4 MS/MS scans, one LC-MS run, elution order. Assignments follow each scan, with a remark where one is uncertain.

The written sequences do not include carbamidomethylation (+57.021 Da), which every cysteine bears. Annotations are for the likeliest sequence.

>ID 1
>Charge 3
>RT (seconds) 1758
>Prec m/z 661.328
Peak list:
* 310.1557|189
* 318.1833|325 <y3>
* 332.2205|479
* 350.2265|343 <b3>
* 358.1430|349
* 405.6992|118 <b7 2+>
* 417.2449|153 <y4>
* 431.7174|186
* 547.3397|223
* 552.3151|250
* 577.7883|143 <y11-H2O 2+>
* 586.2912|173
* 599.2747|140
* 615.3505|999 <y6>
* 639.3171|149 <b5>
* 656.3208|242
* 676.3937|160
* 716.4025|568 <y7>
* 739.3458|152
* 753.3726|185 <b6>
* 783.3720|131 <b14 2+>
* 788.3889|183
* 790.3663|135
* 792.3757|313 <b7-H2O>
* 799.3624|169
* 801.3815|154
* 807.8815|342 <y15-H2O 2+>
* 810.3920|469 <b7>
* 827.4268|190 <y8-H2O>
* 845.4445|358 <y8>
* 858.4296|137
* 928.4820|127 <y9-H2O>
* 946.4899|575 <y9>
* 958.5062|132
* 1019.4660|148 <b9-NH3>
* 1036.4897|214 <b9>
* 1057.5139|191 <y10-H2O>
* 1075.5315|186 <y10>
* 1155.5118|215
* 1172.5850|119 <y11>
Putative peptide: HVLW(ox)SNGPETETPTVGNK, probability 65%; or H(ox)VLWSNGPETETPTVGNK, probability 10%

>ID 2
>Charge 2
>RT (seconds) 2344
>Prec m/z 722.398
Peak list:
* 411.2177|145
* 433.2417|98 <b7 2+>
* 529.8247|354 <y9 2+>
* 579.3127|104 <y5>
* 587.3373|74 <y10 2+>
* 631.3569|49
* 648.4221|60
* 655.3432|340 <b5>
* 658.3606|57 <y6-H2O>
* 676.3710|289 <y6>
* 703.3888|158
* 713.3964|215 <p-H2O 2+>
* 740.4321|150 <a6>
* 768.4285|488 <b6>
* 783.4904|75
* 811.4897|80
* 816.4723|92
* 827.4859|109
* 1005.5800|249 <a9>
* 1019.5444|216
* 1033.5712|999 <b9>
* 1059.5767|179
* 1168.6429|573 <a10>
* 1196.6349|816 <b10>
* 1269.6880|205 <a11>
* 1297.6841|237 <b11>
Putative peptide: (fo)-LEDLRIPPAYTK, probability 85%
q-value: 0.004

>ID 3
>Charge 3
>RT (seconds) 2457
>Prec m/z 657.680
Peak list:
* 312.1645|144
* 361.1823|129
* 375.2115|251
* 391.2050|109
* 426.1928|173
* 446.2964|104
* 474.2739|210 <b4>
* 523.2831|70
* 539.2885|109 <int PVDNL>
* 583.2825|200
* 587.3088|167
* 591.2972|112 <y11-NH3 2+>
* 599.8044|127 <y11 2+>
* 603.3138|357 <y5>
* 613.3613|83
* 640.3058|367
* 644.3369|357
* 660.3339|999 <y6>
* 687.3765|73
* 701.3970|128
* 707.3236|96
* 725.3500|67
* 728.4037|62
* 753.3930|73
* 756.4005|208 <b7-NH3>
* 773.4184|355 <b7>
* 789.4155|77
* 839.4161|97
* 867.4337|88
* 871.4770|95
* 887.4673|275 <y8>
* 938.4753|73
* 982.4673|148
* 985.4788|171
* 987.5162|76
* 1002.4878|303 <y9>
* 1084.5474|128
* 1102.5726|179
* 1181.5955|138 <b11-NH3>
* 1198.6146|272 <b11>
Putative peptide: IFNVLGEPVDNLGP(ox)VDTR, probability 35%

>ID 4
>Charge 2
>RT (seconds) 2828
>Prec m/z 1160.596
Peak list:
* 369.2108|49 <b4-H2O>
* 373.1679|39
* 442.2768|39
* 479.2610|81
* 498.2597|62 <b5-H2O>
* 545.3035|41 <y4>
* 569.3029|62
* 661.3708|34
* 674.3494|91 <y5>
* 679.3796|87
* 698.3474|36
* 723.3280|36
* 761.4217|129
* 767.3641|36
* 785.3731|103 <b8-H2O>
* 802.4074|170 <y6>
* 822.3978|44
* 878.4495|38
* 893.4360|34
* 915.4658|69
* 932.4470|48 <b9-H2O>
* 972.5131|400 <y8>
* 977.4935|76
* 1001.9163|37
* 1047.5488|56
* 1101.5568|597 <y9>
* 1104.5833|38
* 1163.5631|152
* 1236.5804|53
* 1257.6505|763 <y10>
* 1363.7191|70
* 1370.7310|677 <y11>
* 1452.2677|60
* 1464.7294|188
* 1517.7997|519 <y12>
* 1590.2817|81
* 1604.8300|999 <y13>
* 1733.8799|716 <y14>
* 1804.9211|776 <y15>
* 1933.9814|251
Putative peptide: TLTAEAESFLK(fo)EGIQEQLER, probability 90%
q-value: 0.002

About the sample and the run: Organism: Arabidopsis thaliana. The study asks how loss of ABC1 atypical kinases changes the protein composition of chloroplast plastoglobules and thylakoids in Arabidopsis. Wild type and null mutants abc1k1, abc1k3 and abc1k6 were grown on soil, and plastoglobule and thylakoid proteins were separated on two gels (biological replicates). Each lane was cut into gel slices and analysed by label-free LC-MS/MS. Sample conditions: strain: Col-0; time: 2.5 weeks growth; medium: soil, 16 hour photoperiod. The enzyme used for digestion was trypsin. The instrument used was Q Exactive.